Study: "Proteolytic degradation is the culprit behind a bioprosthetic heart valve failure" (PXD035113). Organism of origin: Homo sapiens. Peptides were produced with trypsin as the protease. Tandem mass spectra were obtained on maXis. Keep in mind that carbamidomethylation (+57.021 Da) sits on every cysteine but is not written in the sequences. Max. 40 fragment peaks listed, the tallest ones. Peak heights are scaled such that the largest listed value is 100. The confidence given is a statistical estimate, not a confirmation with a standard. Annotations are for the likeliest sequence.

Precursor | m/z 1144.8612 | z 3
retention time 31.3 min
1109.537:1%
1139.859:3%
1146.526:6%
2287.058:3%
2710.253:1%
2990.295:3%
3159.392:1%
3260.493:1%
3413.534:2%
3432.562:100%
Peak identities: 1109.537 = b20++; 2710.253 = b25; 3159.392 = b29; 3432.562 = prec
Possible peptides:
1. SLLQPNKFGGTICSGDIWDQASCSSSTTCVR (prob. 0.60)
Neutral mass: 3431.562 Da